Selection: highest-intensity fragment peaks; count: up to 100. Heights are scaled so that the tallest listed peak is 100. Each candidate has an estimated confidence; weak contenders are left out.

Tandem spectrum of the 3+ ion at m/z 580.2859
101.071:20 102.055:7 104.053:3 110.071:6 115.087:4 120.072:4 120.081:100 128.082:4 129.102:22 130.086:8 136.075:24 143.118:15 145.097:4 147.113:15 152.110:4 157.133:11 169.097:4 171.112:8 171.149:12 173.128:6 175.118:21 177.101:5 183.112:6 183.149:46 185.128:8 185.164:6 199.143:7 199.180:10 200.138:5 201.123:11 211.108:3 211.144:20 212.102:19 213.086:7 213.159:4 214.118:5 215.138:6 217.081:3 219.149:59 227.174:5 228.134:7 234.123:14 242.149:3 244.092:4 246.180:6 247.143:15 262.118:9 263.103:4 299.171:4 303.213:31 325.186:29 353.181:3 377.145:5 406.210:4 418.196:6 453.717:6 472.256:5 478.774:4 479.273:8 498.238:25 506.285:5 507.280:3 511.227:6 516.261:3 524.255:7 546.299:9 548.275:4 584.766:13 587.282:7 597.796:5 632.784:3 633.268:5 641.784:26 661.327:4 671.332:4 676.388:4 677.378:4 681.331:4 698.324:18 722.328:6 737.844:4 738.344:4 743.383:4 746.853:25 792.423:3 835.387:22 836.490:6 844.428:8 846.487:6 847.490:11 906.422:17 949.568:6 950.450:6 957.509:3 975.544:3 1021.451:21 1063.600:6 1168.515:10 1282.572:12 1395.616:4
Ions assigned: y1 +R at 175.118; y2 +K at 303.213; y2 2+ at 152.110; y4 +QD at 546.299; y5 +D at 661.327; y7 +SS at 835.387; y7 2+ at 418.196; y8 +A at 906.422; y8 2+ at 453.717; y9 +D at 1021.451; y9 2+ at 511.227; y10 +F at 1168.515; y10 2+ at 584.766; y11 +N at 1282.572; y11 2+ at 641.784; y12 2+ +L at 698.324; y13 2+ +P at 746.853; y13 3+ at 498.238; b2 +VF at 247.143; y11-H2O 2+ at 632.784; y11-NH3 2+ at 633.268; y13-H2O 2+ at 737.844; y13-NH3 2+ at 738.344; a2 at 219.149; internal-PL-CO at 183.149; internal-LN-CO at 200.138; internal-PL at 211.144; internal-LN at 228.134; internal-NF-CO at 234.123; internal-DQ at 244.092; internal-NF at 262.118; internal-FD at 263.103; internal-PLN at 325.186; internal-NFD at 377.145; internal-FPLN at 472.256; internal-PLNFD at 587.282; imm Q at 101.071; imm F at 120.081
Putative peptide: VFPLNFDASSDQDKR (confidence 99%)
PTMs: none; Molecular formula: C76H115N21O26; Precursor mass error: +2.1 ppm; Share of listed intensity explained: 61%; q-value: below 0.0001; Precursor neutral mass: 1737.836 Da

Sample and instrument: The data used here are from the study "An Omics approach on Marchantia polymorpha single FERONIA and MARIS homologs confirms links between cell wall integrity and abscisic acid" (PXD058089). Sampled organism(s): Marchantia polymorpha. The sample: run type: fraction series; material: thallus with rhizoids; pooled conditions: Tak-1, Tak-2, Mpfer-1, Mpmri-1; extract: strong cation exchange fractionation; fraction: SCX fraction 8. Enzyme used for proteolysis: trypsin. Fragmentation: HCD; instrument: Q Exactive Plus.